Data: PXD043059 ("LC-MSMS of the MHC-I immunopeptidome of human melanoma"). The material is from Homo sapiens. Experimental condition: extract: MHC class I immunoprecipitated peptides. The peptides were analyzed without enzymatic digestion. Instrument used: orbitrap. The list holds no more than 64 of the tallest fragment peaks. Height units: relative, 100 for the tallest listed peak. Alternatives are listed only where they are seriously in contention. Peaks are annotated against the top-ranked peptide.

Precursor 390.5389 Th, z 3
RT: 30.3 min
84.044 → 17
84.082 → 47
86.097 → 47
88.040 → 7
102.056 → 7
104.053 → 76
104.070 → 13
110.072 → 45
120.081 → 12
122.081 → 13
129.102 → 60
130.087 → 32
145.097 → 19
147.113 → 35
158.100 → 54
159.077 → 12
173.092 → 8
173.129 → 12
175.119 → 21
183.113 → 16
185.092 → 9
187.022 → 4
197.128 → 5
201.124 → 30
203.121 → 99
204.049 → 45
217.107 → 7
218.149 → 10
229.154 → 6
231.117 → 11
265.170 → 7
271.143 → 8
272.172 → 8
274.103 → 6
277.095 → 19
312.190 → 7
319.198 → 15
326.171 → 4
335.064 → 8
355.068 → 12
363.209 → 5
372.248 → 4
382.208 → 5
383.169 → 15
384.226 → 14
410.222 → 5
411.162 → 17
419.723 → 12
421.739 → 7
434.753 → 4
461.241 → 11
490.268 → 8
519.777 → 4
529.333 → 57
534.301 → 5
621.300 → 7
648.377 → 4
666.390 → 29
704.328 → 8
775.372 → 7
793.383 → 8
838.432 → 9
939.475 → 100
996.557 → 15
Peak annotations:
147.113	y(1) +K
218.149	y(2) +A
319.198	y(3) +T
529.333	y(5) +PI
265.170	y(5)^2
666.390	y(6) +H
838.432	y(8) +GD
419.723	y(8)^2
939.475	y(9) +T
519.777	y(10)^2 +V
231.117	b(2) +MV
129.102	y(1)-H2O
130.087	y(1)-NH3
201.124	y(2)-NH3
648.377	y(6)-H2O
382.208	y(7)-H2O^2
461.241	y(9)-H2O^2
203.121	a(2)
145.097	int(TA-CO)
159.077	int(TG)
173.092	int(TA)
274.103	int(TGD)
312.190	int(PIT)
411.162	int(TGDH)
84.082	K-NH3 immonium
86.097	L/I immonium
88.040	D immonium
104.053	M immonium
110.072	H immonium
Potential peptides:
1. MVTGDHPITAK 99%
PTMs: none | Chemical formula: C50H84N14O16S | Monoisotopic mass: 1168.5910 Da | Mass error: +3.3 ppm | Share of listed intensity explained: 67% | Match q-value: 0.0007 | Stretches of unproven order: G4-D5, P7-I8